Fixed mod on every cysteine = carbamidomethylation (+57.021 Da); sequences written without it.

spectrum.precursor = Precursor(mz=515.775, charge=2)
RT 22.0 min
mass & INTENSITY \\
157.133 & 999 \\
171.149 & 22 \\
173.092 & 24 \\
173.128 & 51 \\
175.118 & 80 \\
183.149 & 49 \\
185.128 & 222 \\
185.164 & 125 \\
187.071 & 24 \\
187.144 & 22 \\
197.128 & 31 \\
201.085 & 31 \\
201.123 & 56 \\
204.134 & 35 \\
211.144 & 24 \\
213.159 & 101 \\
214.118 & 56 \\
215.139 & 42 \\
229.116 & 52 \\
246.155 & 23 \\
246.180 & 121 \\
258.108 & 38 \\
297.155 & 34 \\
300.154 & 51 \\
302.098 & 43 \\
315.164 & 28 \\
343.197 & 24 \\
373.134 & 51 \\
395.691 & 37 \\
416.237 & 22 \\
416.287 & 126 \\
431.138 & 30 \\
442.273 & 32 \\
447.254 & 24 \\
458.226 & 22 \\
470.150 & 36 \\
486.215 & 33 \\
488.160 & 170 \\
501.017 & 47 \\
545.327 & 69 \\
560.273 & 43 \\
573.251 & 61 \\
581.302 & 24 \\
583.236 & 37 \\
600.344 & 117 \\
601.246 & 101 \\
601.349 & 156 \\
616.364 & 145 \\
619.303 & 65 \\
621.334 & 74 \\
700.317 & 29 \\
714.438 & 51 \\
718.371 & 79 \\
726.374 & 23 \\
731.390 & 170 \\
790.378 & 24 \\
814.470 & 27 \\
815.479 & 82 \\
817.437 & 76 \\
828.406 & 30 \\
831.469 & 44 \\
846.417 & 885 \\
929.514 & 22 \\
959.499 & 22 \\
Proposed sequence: AIDDAEGIVK
Confidence: 70%
Alternative assignments: AIDDAEGLVK - 30%
These differ only by I and L, which have the same mass.
Assignments for the leading candidate: 157.133 a2; 173.092 AE-CO internal; 185.128 b2; 185.164 IV-CO internal; 187.071 DA internal; 201.085 AE internal; 201.123 ID-CO internal; 213.159 IV internal; 229.116 ID internal; 246.180 y2; 258.108 AEG internal; 300.154 b3; 302.098 DDA internal; 373.134 DAEG internal; 416.287 y4; 431.138 DDAE internal; 458.226 a5; 486.215 b5; 545.327 y5; 616.364 y6; 731.390 y7; 828.406 y8-H2O; 846.417 y8; 959.499 y9

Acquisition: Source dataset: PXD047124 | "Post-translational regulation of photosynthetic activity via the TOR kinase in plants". The biological source of the sample is Nicotiana benthamiana. Recorded for this sample: material: leaf; treatment: biotin labelling; time: 30 min; extract: streptavidin enrichment of biotinylated proteins. Proteins were proteolysed with trypsin. Mass spectrometer Q Exactive, fragmentation HCD.